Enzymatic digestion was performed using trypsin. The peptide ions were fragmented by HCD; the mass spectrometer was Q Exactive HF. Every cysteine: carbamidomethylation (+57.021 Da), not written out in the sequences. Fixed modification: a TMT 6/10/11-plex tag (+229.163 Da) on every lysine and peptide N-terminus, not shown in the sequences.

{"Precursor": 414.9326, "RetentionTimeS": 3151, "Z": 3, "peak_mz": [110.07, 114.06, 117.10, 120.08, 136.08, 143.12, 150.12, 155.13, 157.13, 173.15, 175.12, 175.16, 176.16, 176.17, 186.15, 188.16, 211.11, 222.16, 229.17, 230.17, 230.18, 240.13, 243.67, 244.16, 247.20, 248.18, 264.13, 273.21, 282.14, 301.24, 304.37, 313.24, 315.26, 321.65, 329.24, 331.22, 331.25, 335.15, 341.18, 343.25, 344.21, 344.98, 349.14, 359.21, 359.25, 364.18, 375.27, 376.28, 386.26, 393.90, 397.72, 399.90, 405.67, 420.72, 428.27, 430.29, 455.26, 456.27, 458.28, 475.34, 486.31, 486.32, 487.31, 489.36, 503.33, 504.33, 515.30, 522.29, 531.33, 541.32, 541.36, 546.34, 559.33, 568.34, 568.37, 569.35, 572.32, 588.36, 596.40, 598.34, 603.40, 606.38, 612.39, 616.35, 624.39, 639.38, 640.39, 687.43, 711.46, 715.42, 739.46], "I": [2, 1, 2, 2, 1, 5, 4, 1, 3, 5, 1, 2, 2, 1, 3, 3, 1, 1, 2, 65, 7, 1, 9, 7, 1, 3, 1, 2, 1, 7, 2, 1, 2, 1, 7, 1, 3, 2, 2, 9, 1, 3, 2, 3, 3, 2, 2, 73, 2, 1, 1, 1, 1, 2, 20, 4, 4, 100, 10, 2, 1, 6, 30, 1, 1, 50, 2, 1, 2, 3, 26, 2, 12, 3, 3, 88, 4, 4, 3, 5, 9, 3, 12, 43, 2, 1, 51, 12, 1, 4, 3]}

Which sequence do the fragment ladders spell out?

From precursor m/z 414.9326 and charge 3+, the neutral mass comes to 1241.776 Da.

The y series is read from the C-terminus and starts from water plus a proton (19.018):
y1 376.28: +357.26 = K(+229.16)
y2 504.33: +128.05 = Q
y3 603.40: +99.07 = V
MH+ - last y ion: 639.38 = an unassigned stretch

b series, reading in from the N-terminus, initial value a proton (1.007):
b2 456.27: +455.26 = a gap that may be E + P, after taking off the terminal +229.16 (this step gives no order)
b3 569.35: +113.08 = L/I
b4 640.39: +71.04 = A
b5 739.46: +99.07 = V
From the last b ion to the whole peptide (MH+ - H2O): 485.31 = a gap that may be K(+229.16) + Q (this step gives no order)

Combined: {455.26}LAVQK. These steps give only the mass of each gap. Any L could be I.

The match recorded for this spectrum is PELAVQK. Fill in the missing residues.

The gap of 455.26 is [TMT6plex]-PE, calculated 455.258.
Calculated mass 1241.775 Da; observed 1241.776 Da.

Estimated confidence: 0.95
Peaks accounted for: [(230.17, "cleaved tag"), (244.16, "y2-NH3 2+"), (359.25, "y1-NH3"), (376.28, "y1"), (428.27, "a2"), (456.27, "b2"), (486.32, "y2-H2O"), (487.31, "y2-NH3"), (504.33, "y2"), (541.36, "a3"), (569.35, "b3"), (603.40, "y3"), (612.39, "a4"), (640.39, "b4"), (711.46, "a5"), (739.46, "b5")]